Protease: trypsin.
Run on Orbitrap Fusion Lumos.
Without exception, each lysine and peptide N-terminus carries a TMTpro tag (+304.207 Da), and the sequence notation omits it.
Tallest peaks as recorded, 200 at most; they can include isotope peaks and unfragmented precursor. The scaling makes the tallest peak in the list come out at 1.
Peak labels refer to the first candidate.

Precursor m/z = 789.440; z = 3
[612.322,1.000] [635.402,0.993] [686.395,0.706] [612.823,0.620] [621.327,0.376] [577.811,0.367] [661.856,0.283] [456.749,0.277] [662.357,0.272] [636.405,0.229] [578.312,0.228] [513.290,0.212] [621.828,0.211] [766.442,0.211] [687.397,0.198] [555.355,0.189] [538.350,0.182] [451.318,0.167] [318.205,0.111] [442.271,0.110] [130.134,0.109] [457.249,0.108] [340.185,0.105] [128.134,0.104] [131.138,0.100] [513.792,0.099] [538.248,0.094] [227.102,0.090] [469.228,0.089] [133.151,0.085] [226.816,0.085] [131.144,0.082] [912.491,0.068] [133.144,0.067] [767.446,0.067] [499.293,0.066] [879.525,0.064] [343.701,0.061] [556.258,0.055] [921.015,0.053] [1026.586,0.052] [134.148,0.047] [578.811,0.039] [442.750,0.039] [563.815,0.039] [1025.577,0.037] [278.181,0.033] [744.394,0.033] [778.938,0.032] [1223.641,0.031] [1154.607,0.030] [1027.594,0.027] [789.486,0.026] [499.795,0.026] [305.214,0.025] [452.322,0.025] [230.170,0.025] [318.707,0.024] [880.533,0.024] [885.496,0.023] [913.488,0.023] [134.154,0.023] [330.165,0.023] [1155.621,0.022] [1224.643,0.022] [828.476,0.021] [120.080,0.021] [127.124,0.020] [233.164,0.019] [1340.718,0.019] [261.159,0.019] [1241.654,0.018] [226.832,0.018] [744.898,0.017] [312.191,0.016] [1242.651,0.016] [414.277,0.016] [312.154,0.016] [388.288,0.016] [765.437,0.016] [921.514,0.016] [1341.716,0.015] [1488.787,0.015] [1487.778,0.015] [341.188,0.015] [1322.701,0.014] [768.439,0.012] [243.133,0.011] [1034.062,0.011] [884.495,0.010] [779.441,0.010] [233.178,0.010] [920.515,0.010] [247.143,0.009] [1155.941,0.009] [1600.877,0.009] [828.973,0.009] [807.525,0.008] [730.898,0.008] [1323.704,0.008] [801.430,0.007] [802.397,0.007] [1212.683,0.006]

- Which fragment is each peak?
  - 120.080: immonium F
- 127.124: reporter
- 128.134: reporter
- 130.134: reporter
- 131.138: reporter
- 131.144: reporter
- 133.144: reporter
- 133.151: reporter
- 134.148: reporter
- 134.154: reporter
- 227.102: int. PE
- 233.164: int. FL-CO
- 243.133: int. EL
- 247.143: int. VF
- 261.159: int. FL
- 278.181: b2++
- 305.214: intact tag
- 312.154: int. LES-H2O
- 318.205: y3++
- 318.707: y3++ isotope
- 330.165: int. LES
- 340.185: int. PEL
- 341.188: int. PEL isotope
- 343.701: b3++
- 414.277: a1+
- 442.271: b1+
- 451.318: y1+
- 452.322: y1+ isotope
- 456.749: b5++
- 457.249: b5++ isotope
- 469.228: int. PELE
- 513.290: b6++
- 513.792: b6++ isotope
- 538.350: y2+
- 555.355: b2+
- 556.258: int. PELES
- 577.811: b7++
- 578.312: b7++ isotope
- 578.811: b7++ 2nd isotope
- 612.322: b8-H2O++
- 612.823: b8-H2O++ isotope
- 621.327: b8++
- 621.828: b8++ isotope
- 635.402: y3+
- 636.405: y3+ isotope
- 661.856: b9-H2O++
- 662.357: b9-H2O++ isotope
- 686.395: b3+
- 687.397: b3+ isotope
- 744.394: b10++
- 744.898: b10++ isotope
- 765.437: b4-H2O+
- 766.442: y4+
- 767.446: y4+ isotope
- 879.525: y5+
- 880.533: y5+ isotope
- 884.495: a5+
- 912.491: b5+
- 913.488: b5+ isotope
- 1025.577: b6+
- 1026.586: y6+
- 1027.594: y6+ isotope
- 1154.607: b7+
- 1212.683: y8+
- 1223.641: b8-H2O+
- 1224.643: b8-H2O+ isotope
- 1241.654: b8+
- 1242.651: b8+ isotope
- 1322.701: b9-H2O+
- 1323.704: b9-H2O+ isotope
- 1340.718: b9+
- 1341.716: b9+ isotope
- 1487.778: b10+
- 1488.787: b10+ isotope
- 1600.877: b11+

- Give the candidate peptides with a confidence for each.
  HLMPELESVFLMPSK (confidence 99%)

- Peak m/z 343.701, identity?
  Peak at m/z 343.701, assigned b3++: the first 3 residues (HLM), charge 2+.

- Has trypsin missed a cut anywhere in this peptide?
  None present.